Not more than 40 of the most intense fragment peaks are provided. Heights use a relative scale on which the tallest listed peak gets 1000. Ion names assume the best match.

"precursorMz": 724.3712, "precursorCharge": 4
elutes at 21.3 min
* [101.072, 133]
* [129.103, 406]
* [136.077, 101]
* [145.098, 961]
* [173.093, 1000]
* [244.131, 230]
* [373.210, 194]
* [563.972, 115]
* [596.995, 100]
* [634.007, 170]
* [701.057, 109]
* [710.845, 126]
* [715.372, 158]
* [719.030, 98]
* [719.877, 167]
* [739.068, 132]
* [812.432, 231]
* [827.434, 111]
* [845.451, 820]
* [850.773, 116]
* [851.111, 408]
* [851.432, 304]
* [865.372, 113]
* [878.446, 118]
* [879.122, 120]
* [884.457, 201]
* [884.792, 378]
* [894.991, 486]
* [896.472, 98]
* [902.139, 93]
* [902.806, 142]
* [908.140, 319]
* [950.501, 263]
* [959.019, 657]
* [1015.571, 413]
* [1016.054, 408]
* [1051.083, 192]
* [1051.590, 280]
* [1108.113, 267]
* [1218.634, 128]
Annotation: imm Q 101.072, y1-H2O 129.103, imm Y 136.077, a2 145.098, b2 173.093, b3 244.131, y3 373.210, y15+++ 563.972, y16+++ 596.995, y19+++ 701.057, p-H2O++++ 719.877, y20+++ 739.068, y22+++ 812.432, y15++ 845.451, y23+++ 850.773, b9 865.372, y24+++ 884.457, y24+++ M+1 884.792, y16++ 894.991, y25+++ 908.140, y17-NH3++ 950.501, y17++ 959.019, y18++ 1015.571, y19++ 1051.083, y19++ M+1 1051.590
Peptide matches: {"TAATDGYNAIQVGFGEKRESLANKPEK": "very likely, 90%"}
PTMs: none
Formula: C125H200N36O43
Theoretical neutral mass: 2893.4570 Da
Mass error: -0.5 ppm
Matched intensity: 75%
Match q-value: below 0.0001
Neutral mass: 2893.456 Da
Stretches of unproven order: T1-A2, G6-Y7, G13-K24, P25-K27

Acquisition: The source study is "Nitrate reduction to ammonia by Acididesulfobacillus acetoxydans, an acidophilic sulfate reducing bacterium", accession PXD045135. In terms of species, the sample is from Acididesulfobacillus acetoxydans. Sample details: strain: DSM 29876; material: cells; medium: anoxic basal medium with glycerol and yeast extract; time: mid-exponential phase; treatment: sulfate as electron acceptor (20 mM sulfate). Digestion of the proteins employed trypsin. Mass spectrometer: Orbitrap Exploris 480. Fragmentation method: HCD.